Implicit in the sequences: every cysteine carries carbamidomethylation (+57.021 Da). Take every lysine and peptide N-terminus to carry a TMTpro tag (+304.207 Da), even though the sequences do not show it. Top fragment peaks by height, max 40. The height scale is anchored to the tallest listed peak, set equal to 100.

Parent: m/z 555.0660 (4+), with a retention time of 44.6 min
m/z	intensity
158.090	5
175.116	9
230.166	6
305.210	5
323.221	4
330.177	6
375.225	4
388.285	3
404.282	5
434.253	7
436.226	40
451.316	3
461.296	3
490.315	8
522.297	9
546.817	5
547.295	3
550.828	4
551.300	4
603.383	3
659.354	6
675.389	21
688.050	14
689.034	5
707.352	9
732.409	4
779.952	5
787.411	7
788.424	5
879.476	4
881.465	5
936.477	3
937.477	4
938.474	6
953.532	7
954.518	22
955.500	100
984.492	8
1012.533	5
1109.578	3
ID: ELKEPPQGAHFLSR
Estimated probability: 99%
Elemental formula: C88[13C]14H163N23[15N]4O27
Precursor error: -9.6 ppm
Backbone bonds with an ion: 9 of 13
Source protein: Dihydrofolate reductase (DHFR, P00374)
Taxon: Homo sapiens
Residues the ladder does not order: L2-K3, P6-Q7, G8-A9, L12-S13
Labelled peaks:
158.090	5	y1-NH3
175.116	9	y1
230.166	6	none
305.210	5	tag ion
323.221	4	none
330.177	6	y5(2+)
375.225	4	y3
388.285	3	none
404.282	5	none
434.253	7	b1
436.226	40	none
451.316	3	none
461.296	3	none
490.315	8	b3(2+)
522.297	9	y4
546.817	5	none
547.295	3	none
550.828	4	none
551.300	4	none
603.383	3	none
659.354	6	y5
675.389	21	none
688.050	14	none
689.034	5	none
707.352	9	none
732.409	4	none
779.952	5	b9(2+)
787.411	7	y7
788.424	5	none
879.476	4	none
881.465	5	none
936.477	3	none
937.477	4	none
938.474	6	none
953.532	7	none
954.518	22	none
955.500	100	none
984.492	8	none
1012.533	5	y9
1109.578	3	y10

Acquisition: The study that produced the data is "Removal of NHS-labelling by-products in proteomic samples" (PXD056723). The study covers Homo sapiens and Bos taurus. The protein sample was treated with trypsin for digestion. Data were collected with HCD fragmentation on Orbitrap Ascend.